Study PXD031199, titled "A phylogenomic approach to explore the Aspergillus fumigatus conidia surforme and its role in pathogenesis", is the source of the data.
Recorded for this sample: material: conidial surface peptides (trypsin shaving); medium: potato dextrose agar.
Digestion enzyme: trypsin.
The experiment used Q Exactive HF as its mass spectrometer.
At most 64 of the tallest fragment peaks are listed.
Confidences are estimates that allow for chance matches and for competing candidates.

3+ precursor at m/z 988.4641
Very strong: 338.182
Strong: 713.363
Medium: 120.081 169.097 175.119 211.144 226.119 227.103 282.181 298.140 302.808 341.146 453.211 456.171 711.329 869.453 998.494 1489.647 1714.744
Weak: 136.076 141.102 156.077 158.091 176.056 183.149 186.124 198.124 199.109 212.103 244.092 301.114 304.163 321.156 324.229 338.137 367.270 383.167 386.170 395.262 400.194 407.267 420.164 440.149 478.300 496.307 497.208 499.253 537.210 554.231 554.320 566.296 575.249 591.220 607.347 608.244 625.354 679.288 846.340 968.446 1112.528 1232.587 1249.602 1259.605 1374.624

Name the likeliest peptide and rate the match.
{"APLLTEPNNGNGAPQDDFNEGVFIDYR": "very high"}

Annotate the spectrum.
120.081 imm. F, 136.076 imm. Y, 141.102 a2, 158.091 y1-NH3, 169.097 b2, 175.119 y1, 183.149 PL-CO internal, 198.124 PQ-CO internal, 199.109 EP-CO internal, 211.144 PL internal, 212.103 PN internal, 226.119 PQ internal, 227.103 EP internal, 244.092 QD internal, 282.181 b3, 301.114 NEG internal, 304.163 GVF internal, 321.156 y2-NH3, 324.229 PLL internal, 338.182 y2, 341.146 EPN internal, 367.270 a4, 383.167 PNNG internal, 395.262 b4, 453.211 y3, 456.171 PQDD internal, 478.300 b5-H2O, 496.307 b5, 497.208 PNNGN internal, 554.231 PNNGNG internal, 554.320 PLLTE internal, 566.296 y4, 607.347 b6-H2O, 625.354 b6, 713.363 y5, 869.453 y7, 998.494 y8, 1112.528 y9, 1232.587 b13-NH3, 1249.602 b13, 1259.605 y10, 1374.624 y11, 1489.647 y12, 1714.744 y14

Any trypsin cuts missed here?
None.

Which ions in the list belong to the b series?
b2, b3, b4, b5, b6 and b13.

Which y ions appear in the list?
y1, y2, y3, y4, y5, y7, y8, y9, y10, y11, y12 and y14.

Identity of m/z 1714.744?
The signal at m/z 1714.744 corresponds to y14, namely the last 14 residues (PQDDFNEGVFIDYR), charge 1+.